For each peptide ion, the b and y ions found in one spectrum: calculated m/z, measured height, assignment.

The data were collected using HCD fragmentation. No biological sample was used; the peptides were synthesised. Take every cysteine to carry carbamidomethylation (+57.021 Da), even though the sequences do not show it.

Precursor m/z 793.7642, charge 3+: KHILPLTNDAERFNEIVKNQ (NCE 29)
147.076 70 y1
195.111 7 y3++
261.119 85 y2
266.161 67 b2
379.245 73 b3
389.214 74 y3
488.283 24 y4
492.329 72 b4
601.367 6 y5
674.354 12 y11++
730.409 6 y6
889.963 25 b15++
944.482 100 y16++
946.505 34 b16++
996.039 41 b17++
1001.024 54 y17++
1057.566 63 y18++
1060.087 21 b18++

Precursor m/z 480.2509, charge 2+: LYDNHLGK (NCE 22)
147.113 4 y1
204.134 18 y2
277.155 32 b2
317.218 8 y3
342.177 5 y6++
392.182 7 b3
407.198 1 b7++
423.709 37 y7++
454.277 4 y4
506.225 1 b4
568.320 13 y5
643.283 6 b5
683.347 100 y6
756.367 11 b6
813.389 4 b7
846.410 36 y7

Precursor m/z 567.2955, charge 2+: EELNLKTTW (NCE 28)
205.097 100 y1
259.092 62 b2
306.145 37 y2
372.177 8 b3
381.711 2 y6++
407.193 7 y3
438.253 11 y7++
486.219 8 b4
502.774 1 y8++
535.287 80 y4
599.304 7 b5
648.372 49 y5
727.398 4 b6
762.414 61 y6
828.446 8 b7
875.499 49 y7
929.494 15 b8
1004.541 3 y8

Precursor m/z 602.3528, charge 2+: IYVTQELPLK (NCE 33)
147.113 44 y1
260.197 10 y2
277.155 100 b2
357.250 85 y3
376.223 8 b3
414.745 3 y7++
470.334 20 y4
599.376 13 y5
727.435 17 y6
734.372 7 b6
828.483 73 y7
927.551 82 y8
1090.614 21 y9

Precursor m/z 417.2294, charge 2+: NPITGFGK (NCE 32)
147.113 17 y1
204.134 53 y2
212.103 6 b2
311.682 1 y6++
325.187 11 b3
351.203 42 y3
360.208 38 y7++
408.224 96 y4
426.235 1 b4
483.256 1 b5
509.272 100 y5
622.356 39 y6
719.409 7 y7

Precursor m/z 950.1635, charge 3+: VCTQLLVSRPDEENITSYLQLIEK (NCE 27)
147.113 4 y1
260.106 58 b2
276.155 10 y2
361.154 11 b3
389.239 9 y3
489.213 14 b4
502.324 9 y4
529.295 2 b9++
602.297 22 b5
630.382 8 y5
715.381 17 b6
743.466 12 y6
764.377 3 b13++
790.414 2 y13++
814.449 7 b7
821.399 18 b14++
877.941 14 b15++
896.454 11 y15++
901.481 3 b8
906.529 15 y7
928.465 6 b16++
971.981 2 b17++
974.505 20 y16++
993.562 28 y8
1018.021 68 y17++
1057.582 15 b9
1067.555 79 y18++
1094.609 65 y9
1124.097 100 y19++
1174.084 2 b20++
1180.639 50 y20++
1207.693 8 y10
1230.626 3 b21++
1244.668 28 y21++
1269.662 3 b11
1287.168 11 b22++
1295.192 78 y22++
1321.736 6 y11
1375.208 7 y23++
1450.779 3 y12
1527.747 3 b13
1579.821 4 y13
1641.790 3 b14
1754.874 3 b15
1791.901 3 y15

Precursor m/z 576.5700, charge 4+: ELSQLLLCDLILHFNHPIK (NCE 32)
147.113 7 y1
179.128 1 y3++
243.134 9 b2
260.197 2 y2
357.250 32 y3
378.214 1 y6++
446.743 12 y7++
458.225 17 b4
494.309 6 y4
502.934 9 y12+++
503.285 17 y8++
540.629 8 y13+++
559.827 12 y9++
571.309 34 b5
578.324 1 y14+++
608.352 9 y5
616.369 20 y10++
673.883 40 y11++
684.393 14 b6
753.898 100 y12++
755.420 28 y6
797.477 1 b7
810.440 70 y13++
866.982 13 y14++
892.479 32 y7
923.524 7 y15++
987.553 1 y16++
1005.563 26 y8
1118.647 7 y9
1231.731 2 y10
1346.758 3 y11

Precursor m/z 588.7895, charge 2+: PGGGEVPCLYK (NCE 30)
147.113 31 y1
155.081 41 b2
212.103 16 b3
269.124 12 b4
310.176 20 y2
398.167 38 b5
423.260 6 y3
497.235 34 b6
583.291 5 y4
594.288 4 b7
680.344 100 y5
754.319 7 b8
779.412 23 y6
867.403 10 b9
908.455 8 y7
965.476 10 y8
1022.498 31 y9
1030.466 5 b10
1079.519 75 y10

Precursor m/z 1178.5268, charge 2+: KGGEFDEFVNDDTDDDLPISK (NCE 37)
147.113 13 y1
234.145 86 y2
347.229 15 y3
372.188 9 b4
444.282 100 y4
519.256 11 b5
557.366 14 y5
634.283 21 b6
672.393 5 y6
763.326 12 b7
787.420 4 y7
910.394 14 b8
1009.463 21 b9
1123.505 6 b10
1347.591 5 y12
1799.688 5 b16

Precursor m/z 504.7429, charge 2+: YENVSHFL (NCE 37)
132.102 15 y1
279.170 34 y2
293.113 83 b2
407.156 28 b3
416.229 100 y3
503.261 67 y4
602.330 15 y5
716.373 32 y6
845.415 18 y7

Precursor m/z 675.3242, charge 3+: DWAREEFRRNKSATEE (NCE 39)
148.060 100 y1
277.103 3 y2
302.114 30 b2
529.252 14 b4
545.784 12 y9++
619.318 36 y10++
623.807 12 b9++
658.294 16 b5
664.315 9 y6
680.829 19 b10++
683.839 14 y11++
744.876 8 b11++
748.360 5 y12++
787.337 26 b6

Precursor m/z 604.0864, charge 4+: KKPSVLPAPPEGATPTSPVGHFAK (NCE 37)
129.102 40 b2++
147.113 13 y1
183.113 2 y3++
187.104 4 y5+++
218.150 14 y2
257.197 27 b2
327.221 4 b6++
354.250 7 b3
365.218 31 y3
375.747 17 b7++
378.214 53 y7++
411.266 13 b8++
421.730 14 y8++
459.792 6 b9++
499.256 2 y15+++
502.277 20 y4
508.319 2 b10++
520.780 19 y10++
531.607 3 y16+++
540.350 22 b5
559.299 64 y5
571.304 4 y11++
636.869 4 b13++
653.434 55 b6
658.367 34 y6
687.393 4 b14++
699.854 2 y14++
748.381 18 y15++
750.487 6 b7
755.420 100 y7
756.411 45 b23+++
796.907 66 y16++
821.524 58 b8
842.452 41 y8
943.500 17 y9
1040.552 59 y10
1141.600 11 y11
1212.637 2 y12
1269.659 9 y13
1398.701 4 y14
1495.754 5 y15

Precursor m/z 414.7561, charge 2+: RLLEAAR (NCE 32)
175.119 100 y1
246.156 6 y2
270.192 5 b2
317.193 30 y3
383.277 6 b3
446.236 11 y4
512.319 44 b4
559.320 55 y5
583.356 35 b5
654.393 38 b6
672.404 65 y6